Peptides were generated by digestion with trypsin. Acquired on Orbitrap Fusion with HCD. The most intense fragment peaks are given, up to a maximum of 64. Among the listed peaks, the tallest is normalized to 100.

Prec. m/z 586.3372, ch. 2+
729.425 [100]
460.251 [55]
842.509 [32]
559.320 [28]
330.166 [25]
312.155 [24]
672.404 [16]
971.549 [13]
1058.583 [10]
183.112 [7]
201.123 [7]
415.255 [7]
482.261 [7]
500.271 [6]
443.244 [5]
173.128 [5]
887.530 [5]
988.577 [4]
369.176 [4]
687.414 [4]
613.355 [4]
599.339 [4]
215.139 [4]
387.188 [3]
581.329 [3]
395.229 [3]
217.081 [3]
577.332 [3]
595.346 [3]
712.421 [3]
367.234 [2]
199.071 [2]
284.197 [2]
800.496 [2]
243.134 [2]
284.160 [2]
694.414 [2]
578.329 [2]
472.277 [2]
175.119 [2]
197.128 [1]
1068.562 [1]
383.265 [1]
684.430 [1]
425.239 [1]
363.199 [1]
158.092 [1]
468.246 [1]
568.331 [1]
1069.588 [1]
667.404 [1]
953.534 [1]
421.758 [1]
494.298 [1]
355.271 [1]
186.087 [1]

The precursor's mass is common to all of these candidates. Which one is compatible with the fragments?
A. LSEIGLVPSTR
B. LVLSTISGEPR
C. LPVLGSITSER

The peptide is LSEIGLVPSTR (A). The b and y ion matches total 15 for A, 2 for B and 2 for C.

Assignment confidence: 0.99
Ions assigned: 158.092 [y1-NH3] | 173.128 [a2] | 175.119 [y1] | 183.112 [b2-H2O] | 197.128 [internal VP] | 199.071 [internal SE-H2O] | 201.123 [b2] | 215.139 [internal EI-CO] | 217.081 [internal SE] | 243.134 [internal EI] | 284.160 [internal VPS] | 284.197 [internal IGL] | 312.155 [b3-H2O] | 330.166 [b3] | 363.199 [y3] | 367.234 [internal GLVP] | 383.265 [internal IGLV] | 387.188 [internal SEIG] | 421.758 [y8²⁺] | 425.239 [b4-H2O] | 460.251 [y4] | 472.277 [a5] | 482.261 [b5-H2O] | 500.271 [b5] | 559.320 [y5] | 577.332 [parent-H2O²⁺] | 595.346 [b6-H2O] | 613.355 [b6] | 672.404 [y6] | 684.430 [a7] | 694.414 [b7-H2O] | 712.421 [b7] | 729.425 [y7] | 842.509 [y8] | 953.534 [y9-H2O] | 971.549 [y9] | 1058.583 [y10]
Probable co-eluting peptide: NATSLSQLALR/2 at m/z 587.33, with 186.087 [b2] | 687.414 [y6] | 800.496 [y7] | 887.530 [y8] | 988.577 [y9]